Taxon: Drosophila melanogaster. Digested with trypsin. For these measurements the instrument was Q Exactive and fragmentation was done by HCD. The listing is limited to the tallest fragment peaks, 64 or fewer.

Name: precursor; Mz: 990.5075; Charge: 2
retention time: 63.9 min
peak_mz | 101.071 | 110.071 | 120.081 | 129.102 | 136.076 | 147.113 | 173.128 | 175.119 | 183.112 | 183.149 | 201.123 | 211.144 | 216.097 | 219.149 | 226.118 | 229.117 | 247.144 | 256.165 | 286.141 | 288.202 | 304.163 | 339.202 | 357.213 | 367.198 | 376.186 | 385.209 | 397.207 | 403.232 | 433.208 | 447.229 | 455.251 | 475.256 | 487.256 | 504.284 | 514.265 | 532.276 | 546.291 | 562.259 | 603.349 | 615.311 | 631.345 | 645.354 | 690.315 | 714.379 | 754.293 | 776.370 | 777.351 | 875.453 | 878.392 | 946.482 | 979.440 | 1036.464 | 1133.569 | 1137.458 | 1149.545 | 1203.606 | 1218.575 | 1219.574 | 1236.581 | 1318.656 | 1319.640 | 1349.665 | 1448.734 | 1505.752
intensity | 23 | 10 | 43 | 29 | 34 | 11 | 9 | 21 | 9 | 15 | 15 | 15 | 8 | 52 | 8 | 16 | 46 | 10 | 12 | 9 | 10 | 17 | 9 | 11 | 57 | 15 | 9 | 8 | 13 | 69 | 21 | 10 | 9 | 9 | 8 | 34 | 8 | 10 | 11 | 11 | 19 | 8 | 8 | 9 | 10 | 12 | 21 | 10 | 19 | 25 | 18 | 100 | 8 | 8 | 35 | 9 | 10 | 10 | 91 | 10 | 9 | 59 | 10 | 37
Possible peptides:
  FVEVGVISLGTTSQDGSQR (99%)
Chemical formula: C84H138N24O31 | Theoretical neutral mass: 1978.9960 Da | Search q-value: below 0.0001 | From protein: Relative of woc, isoform C (row, A0A0B4KER0) | Protein's organism: Drosophila melanogaster | Order taken from the database: F1-V2, G16-Q18
Identified fragments:
175.119 → y(1)
447.229 → y(4)
562.259 → y(5)
690.315 → y(6)
777.351 → y(7)
878.392 → y(8)
979.440 → y(9)
1036.464 → y(10)
1149.545 → y(11)
1236.581 → y(12)
1349.665 → y(13)
1448.734 → y(14)
1505.752 → y(15)
247.144 → b(2)
376.186 → b(3)
475.256 → b(4)
532.276 → b(5)
631.345 → b(6)
1218.575 → y(12)-H2O
514.265 → b(5)-H2O
219.149 → a(2)
504.284 → a(5)
603.349 → a(6)
173.128 → int IS-CO
183.112 → int IS-H2O
201.123 → int IS
216.097 → int SQ
229.117 → int VE
256.165 → int VGV
286.141 → int EVG
357.213 → int GVIS
385.209 → int VEVG
101.071 → imm Q
120.081 → imm F
1219.574 → y(12)-H2O M+1